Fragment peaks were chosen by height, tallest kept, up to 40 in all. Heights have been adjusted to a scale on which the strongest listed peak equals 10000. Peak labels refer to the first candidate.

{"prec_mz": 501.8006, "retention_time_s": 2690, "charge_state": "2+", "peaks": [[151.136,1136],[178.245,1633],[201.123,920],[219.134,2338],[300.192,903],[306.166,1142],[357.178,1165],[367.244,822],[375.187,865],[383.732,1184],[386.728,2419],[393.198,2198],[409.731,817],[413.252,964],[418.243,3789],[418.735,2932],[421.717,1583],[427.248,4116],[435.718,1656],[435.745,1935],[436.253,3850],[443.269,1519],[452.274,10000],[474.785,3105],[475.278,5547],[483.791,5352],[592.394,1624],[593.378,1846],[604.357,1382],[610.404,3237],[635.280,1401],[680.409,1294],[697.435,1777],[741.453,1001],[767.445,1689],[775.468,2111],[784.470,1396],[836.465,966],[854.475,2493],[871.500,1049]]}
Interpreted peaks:
219.134: y2
306.166: y3
393.198: y4
775.468: y7
610.404: b5
697.435: b6
784.470: b7
871.500: b8
436.253: b8++
201.123: y2-H2O
375.187: y4-H2O
592.394: b5-H2O
593.378: b5-NH3
680.409: b6-NH3
767.445: b7-NH3
383.732: b7-H2O++
854.475: b8-NH3
427.248: b8-H2O++
Possible sequences: {"QVRLLSSSL": "99%"}
Mods: none
Formula: C43H79N13O14
Precursor error: -0.3 ppm
Matched intensity: 40%
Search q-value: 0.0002
Protein match: N-alpha-acetyltransferase 30 (NAA30, Q147X3)
Position in protein: 183-191
Taxon: Homo sapiens
Residues whose order the peaks leave open: Q1-V2, R3-L5

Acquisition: The sample was prepared from Homo sapiens. The peptides were measured without protease digestion. Fragmented by CID.